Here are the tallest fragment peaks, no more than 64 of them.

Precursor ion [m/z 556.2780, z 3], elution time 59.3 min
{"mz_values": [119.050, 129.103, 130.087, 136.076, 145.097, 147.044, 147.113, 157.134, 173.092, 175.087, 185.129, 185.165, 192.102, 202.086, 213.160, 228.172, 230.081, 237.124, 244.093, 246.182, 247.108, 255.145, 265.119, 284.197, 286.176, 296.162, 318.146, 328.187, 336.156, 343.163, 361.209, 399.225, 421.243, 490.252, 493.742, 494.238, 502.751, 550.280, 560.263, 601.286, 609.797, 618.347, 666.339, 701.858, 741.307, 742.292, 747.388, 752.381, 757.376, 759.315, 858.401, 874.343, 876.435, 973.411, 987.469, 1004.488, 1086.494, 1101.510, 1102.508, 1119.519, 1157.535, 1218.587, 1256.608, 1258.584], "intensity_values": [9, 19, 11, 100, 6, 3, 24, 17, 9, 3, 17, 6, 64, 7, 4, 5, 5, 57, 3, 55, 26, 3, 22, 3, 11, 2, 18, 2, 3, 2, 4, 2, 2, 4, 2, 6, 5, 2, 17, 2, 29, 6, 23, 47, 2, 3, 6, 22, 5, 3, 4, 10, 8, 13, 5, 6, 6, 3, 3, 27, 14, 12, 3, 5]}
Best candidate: YTALVDQEEKEDVK
Confidence: high, 99%
PTMs: none
Molecular formula: C72H115N17O28
Matched intensity: 80%
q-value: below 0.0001
From protein: ATP synthase peripheral stalk subunit d, mitochondrial (Atp5pd, Q9DCX2)
Precursor neutral mass: 1665.812 Da
Peak annotations: y1-H2O (129.103); y1-NH3 (130.087); Imm-Y (136.076); int TA-CO (145.097); y1 (147.113); int AL-CO (157.134); int TA (173.092); int AL (185.129); int LV-CO (185.165); int LV (213.160); y2-H2O (228.172); a2 (237.124); int DQ (244.093); y2 (246.182); b2-H2O (247.108); b2 (265.119); int ALV (284.197); int TAL (286.176); b3-H2O (318.146); int LVD (328.187); b3 (336.156); int VDQ (343.163); y3 (361.209); int ALVD (399.225); y4 (490.252); y8-H2O++ (493.742); y8-NH3++ (494.238); y8++ (502.751); precursor-H2O+++ (550.280); y9++ (560.263); y10-NH3++ (601.286); y10++ (609.797); y5 (618.347); y11++ (666.339); y12++ (701.858); y6 (747.388); y13++ (752.381); y7 (876.435); y8-NH3 (987.469); y8 (1004.488); y9-H2O (1101.510); y9-H2O 13C (1102.508); y9 (1119.519); y10 (1218.587)

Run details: The sample was taken from Mus musculus. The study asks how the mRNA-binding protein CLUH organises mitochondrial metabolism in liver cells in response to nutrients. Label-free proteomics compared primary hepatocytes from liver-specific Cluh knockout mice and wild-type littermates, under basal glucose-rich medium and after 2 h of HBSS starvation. Cleavage enzyme: trypsin. The fragmentation method was HCD, and the measurements were made on Q Exactive.